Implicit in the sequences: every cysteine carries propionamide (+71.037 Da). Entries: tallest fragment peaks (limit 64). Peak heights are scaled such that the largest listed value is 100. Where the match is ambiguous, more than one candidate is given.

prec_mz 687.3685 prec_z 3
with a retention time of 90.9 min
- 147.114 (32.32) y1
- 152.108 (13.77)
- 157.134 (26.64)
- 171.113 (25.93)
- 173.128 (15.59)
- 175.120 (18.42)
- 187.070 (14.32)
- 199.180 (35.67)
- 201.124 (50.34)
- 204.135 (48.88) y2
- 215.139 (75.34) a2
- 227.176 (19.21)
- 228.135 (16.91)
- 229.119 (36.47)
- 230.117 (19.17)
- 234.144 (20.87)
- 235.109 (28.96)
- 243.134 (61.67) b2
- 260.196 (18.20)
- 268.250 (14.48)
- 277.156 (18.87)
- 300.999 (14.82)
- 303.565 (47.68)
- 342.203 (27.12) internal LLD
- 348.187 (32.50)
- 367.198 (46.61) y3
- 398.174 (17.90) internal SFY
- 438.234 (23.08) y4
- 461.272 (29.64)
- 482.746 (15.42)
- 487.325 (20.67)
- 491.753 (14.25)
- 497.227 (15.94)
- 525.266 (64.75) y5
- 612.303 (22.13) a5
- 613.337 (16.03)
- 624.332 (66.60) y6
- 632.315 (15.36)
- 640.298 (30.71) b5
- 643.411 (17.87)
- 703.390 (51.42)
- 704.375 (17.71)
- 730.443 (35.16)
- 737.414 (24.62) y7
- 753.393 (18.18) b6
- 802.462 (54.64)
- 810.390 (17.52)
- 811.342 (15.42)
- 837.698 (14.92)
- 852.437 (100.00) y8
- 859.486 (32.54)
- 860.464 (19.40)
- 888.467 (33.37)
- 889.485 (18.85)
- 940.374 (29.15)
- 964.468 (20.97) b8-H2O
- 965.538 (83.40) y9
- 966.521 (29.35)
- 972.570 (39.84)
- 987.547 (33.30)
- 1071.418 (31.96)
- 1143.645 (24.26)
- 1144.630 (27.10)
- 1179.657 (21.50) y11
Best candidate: LESFYIQTLLDIVSAYGK (confidence 99%)
Protein: Beta-hexosaminidase subunit alpha (HEXA, Q0V8R6) | Organism: Bos taurus | Neutral mass: 2059.084 Da

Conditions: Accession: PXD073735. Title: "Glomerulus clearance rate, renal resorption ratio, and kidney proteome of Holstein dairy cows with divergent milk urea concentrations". The sample under study is from Bos taurus. Recorded for this sample: strain: German Holstein; material: kidney cortex and medulla; medium: total mixed ration, 15% crude protein. The digest was prepared with trypsin. Mass spectrometer: Q Exactive HF.